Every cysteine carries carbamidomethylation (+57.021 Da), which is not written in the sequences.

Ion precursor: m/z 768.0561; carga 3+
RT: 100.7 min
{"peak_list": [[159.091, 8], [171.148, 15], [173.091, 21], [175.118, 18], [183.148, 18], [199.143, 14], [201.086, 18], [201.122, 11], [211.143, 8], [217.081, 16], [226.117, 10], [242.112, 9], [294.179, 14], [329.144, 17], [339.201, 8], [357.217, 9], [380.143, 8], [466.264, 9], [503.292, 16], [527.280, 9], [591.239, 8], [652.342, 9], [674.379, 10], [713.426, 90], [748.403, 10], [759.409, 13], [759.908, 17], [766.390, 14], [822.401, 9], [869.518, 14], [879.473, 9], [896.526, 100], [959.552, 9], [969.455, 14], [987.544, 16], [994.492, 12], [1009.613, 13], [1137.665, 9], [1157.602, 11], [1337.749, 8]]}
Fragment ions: 175.118 -> y1, 503.292 -> y5, 713.426 -> y7, 357.217 -> y7(2+), 869.518 -> y9, 1157.602 -> y11, 748.403 -> y14(2+), 217.081 -> b2, 380.143 -> b3, 591.239 -> b5-18, 339.201 -> internal-PIQ
Putative peptide: SEYTQPTPIQCQGVPIALSGR
Conf.: fairly high
Could also be: n/a
Chemical formula: C99H160N28O33S
Theoretical neutral mass: 2301.1423 Da
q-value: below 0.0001
Protein: ATP-dependent RNA helicase DDX42 (DDX42, A0A671YEZ9)
Protein positions: 271-291
Precursor neutral mass: 2301.146 Da
Residues the ladder does not order: S1-E2, T4-T7, P8-Q10, C11-Q12, G13-V14, P15-I16, A17-G20
Another precursor seems to contribute: VVAEQIPQLVQGVR (2+), giving 199.143 -> b2, 527.280 -> b5, 896.526 -> y8, 1009.613 -> y9, 1137.665 -> y10, 1337.749 -> y12

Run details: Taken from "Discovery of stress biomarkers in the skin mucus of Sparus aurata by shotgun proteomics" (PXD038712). Material from Sparus aurata was analysed. Sample details: material: skin mucus; treatment: repeated net-handling. Enzyme: trypsin. Mass spectrometer used: Q Exactive.